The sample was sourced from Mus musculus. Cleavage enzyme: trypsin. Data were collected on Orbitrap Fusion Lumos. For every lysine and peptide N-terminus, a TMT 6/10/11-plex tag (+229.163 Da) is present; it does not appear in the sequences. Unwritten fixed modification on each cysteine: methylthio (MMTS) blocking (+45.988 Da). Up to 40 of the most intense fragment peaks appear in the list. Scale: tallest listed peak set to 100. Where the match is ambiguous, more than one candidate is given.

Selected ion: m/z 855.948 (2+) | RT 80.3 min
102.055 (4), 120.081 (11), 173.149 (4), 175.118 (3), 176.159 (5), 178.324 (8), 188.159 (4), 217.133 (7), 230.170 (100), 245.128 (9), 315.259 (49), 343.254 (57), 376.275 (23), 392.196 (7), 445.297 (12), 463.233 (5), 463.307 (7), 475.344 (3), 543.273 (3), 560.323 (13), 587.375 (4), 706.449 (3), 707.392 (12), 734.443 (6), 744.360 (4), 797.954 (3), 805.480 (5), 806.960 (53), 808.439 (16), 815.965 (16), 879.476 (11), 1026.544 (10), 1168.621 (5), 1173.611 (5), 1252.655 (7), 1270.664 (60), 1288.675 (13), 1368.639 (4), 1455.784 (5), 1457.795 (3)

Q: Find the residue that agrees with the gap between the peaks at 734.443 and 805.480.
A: They sit 71.037 apart, and that matches alanine (A) (residue mass 71.037).

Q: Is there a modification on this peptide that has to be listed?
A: Yes, the following: phosphorylation on S9.

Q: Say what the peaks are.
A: imm(F) (120.08) | int(PF-CO) (217.13) | tag ion (230.17) | int(PF) (245.13) | a1 (315.26) | b1 (343.25) | y1 (376.28) | int(PFF) (392.20) | y2-H3PO4 (445.30) | int(PFFA) (463.23) | y2 (543.27) | y3-H3PO4 (560.32) | b3 (587.38) | a4 (706.45) | y4-H3PO4 (707.39) | b4 (734.44) | b5 (805.48) | precursor-H3PO4++ (806.96) | y5-H3PO4 (808.44) | y6-H3PO4 (879.48) | y7-H3PO4 (1026.54) | b8 (1168.62) | y8-H3PO4 (1173.61) | y9-H3PO4 (1270.66) | y9 (1368.64)

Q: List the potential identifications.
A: IPFFATFDS(ph)K (prob. 99%)